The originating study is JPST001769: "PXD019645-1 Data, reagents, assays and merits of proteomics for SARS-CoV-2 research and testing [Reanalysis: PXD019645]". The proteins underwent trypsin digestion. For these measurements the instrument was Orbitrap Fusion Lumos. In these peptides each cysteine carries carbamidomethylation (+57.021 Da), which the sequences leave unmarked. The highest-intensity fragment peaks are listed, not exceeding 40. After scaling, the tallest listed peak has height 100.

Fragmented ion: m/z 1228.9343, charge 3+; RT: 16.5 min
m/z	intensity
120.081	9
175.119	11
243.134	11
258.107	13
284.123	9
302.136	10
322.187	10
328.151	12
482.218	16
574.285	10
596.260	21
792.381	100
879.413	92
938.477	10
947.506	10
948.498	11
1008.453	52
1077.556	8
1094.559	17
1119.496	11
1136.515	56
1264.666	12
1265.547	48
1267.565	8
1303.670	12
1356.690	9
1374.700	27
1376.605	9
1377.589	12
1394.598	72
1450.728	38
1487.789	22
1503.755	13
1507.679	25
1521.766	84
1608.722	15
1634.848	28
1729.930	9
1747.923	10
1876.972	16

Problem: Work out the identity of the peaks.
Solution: y6+ at 792.381 | y7+ at 879.413 | b15+ at 1521.766 | y11+ at 1394.598 | y9+ at 1136.515 | y8+ at 1008.453 | y10+ at 1265.547 | b14+ at 1450.728 | b16+ at 1634.848 | y12+ at 1507.679 | y4+ at 596.260 | b10+ at 1094.559 | b18+ at 1876.972 | y3+ at 482.218 | y13+ at 1608.722 | b15-H2O+ at 1503.755 | internal-EQ at 258.107 | b13-H2O+ at 1303.670 | b12+ at 1264.666 | internal-PET at 328.151 | internal-LE at 243.134 | y1+ at 175.119 | y9-NH3+ at 1119.496 | y2+ at 322.187 | b8+ at 938.477 | b17+ at 1747.923 | internal-AET at 302.136 | b5+ at 574.285 | F immonium at 120.081 | internal-AET-H2O at 284.123 | b17-H2O+ at 1729.930

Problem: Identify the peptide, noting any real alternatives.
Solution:
* FPETVVQHGVGLGEALLEAETIEEQESPVNCFR (very strong)